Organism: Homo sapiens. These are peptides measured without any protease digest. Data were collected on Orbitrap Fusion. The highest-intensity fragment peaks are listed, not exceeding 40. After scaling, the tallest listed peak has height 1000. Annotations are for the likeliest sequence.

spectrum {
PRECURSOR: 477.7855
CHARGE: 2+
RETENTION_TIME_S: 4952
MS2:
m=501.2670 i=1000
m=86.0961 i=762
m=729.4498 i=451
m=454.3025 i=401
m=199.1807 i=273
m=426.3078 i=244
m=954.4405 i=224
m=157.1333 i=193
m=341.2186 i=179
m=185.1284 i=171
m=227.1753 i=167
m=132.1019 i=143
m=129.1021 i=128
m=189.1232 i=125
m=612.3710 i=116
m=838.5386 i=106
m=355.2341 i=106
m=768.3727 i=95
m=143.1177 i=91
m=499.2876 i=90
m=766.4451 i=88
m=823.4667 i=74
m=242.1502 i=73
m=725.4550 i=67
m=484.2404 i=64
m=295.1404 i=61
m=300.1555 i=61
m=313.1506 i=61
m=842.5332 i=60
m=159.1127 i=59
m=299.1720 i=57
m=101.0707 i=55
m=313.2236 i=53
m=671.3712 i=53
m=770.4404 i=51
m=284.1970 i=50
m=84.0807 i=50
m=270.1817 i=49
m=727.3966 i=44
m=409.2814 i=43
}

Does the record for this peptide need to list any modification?
No, none.

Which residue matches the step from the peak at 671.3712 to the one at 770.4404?
A gap of 99.0692 fits valine (V), residue mass 99.0684.

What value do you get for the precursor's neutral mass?
By the relation M = (m/z − 1.00728) × 2, M is 953.556 Da.

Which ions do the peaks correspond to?
132.1019: y1 +L | 189.1232: y2 +G | 501.2670: y5 +PSQ | 671.3712: y7 +GL | 770.4404: y8 +V | 185.1284: b2 +AL | 284.1970: b3 +V | 341.2186: b4 +G | 454.3025: b5 +L | 766.4451: b8 +PSQ | 823.4667: b9 +G | 299.1720: y3-H2O | 300.1555: y3-NH3 | 484.2404: y5-NH3 | 157.1333: a2 | 313.2236: a4 | 426.3078: a5 | 270.1817: int. LVG | 295.1404: int. PSQ-H2O | 313.1506: int. PSQ | 86.0961: Imm-L/I | 101.0707: Imm-Q

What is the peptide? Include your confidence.
ALVGLPSQGL (prob. 0.99)